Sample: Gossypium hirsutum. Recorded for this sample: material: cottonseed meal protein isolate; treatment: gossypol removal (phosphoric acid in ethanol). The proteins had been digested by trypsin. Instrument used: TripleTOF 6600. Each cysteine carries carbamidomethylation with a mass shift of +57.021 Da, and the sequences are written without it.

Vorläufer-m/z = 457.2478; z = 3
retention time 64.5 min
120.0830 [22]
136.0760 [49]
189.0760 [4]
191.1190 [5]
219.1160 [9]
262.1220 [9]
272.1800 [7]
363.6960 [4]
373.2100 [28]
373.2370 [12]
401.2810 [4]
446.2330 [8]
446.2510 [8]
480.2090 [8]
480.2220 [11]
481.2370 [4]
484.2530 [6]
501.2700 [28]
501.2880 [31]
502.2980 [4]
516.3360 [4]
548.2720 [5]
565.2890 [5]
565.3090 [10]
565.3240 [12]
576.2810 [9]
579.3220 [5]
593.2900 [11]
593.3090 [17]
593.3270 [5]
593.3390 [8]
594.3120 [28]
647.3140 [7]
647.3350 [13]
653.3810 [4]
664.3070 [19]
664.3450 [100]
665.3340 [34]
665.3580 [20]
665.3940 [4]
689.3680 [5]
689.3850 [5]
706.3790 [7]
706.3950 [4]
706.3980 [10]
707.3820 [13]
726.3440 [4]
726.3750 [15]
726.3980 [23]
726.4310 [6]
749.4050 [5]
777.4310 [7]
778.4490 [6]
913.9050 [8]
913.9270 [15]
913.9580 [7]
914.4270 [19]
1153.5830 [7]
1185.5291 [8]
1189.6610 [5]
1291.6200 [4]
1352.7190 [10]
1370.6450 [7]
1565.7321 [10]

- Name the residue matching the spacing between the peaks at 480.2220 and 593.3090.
  The interval measures 113.0870 and matches leucine or isoleucine (L/I), residue mass 113.0841.

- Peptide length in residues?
  11 residues.

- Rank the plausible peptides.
  1. FAFNLLYQTPR	confident, 99%

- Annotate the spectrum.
  imm(F) (120.0830), imm(Y) (136.0760), a2 (191.1190), b2 (219.1160), b4 (480.2220), y4-NH3 (484.2530), y4 (501.2700), b5-NH3 (576.2810), b5 (593.3090), y5-NH3 (647.3140), y5 (664.3450), b6-NH3 (689.3680), b6 (706.3950), y6 (777.4310)

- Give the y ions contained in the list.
  y4, y5 and y6.

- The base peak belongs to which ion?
  Identity of m/z 664.3450: y5 - the last 5 residues (YQTPR), charge 1+.